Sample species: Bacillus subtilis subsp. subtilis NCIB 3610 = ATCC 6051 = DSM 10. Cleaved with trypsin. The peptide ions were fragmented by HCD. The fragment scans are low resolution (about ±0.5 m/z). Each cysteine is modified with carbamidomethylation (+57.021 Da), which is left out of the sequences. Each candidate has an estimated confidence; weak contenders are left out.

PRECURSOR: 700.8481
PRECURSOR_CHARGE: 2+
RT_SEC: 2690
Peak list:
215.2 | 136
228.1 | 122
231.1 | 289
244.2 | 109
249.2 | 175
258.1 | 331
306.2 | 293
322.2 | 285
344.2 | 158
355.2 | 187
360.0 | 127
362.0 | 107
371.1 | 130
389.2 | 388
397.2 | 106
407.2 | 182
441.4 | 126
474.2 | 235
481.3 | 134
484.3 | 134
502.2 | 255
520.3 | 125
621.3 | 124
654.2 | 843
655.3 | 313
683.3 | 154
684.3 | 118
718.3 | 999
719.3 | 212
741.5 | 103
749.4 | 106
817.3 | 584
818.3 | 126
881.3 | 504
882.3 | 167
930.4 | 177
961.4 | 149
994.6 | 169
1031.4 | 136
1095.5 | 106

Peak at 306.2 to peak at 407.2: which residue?
The residue matching the gap of 101.0 is threonine (T), residue mass 101.0.

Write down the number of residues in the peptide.
Residues: 12.

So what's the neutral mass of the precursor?
From (m/z − 1.00728) × 2 we get 1399.682 Da.

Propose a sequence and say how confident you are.
SAFTLYPAIDM[Oxidation]R
Estimated probability: 99%

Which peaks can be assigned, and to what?
322.2 y2 | 621.3 y5 | 718.3 y6 | 360.0 y6^2+ | 881.3 y7 | 441.4 y7^2+ | 994.6 y8 | 1095.5 y9 | 306.2 b3 | 407.2 b4 | 520.3 b5 | 683.3 b6 | 389.2 b4-H2O | 502.2 b5-H2O | 719.3 y6 M+1 | 882.3 y7 M+1

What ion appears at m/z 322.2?
The m/z 322.2 peak is y2, meaning the last 2 residues (MR), charge 1+.

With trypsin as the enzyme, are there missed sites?
Missed cleavages: none.

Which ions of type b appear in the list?
b3, b4, b5 and b6.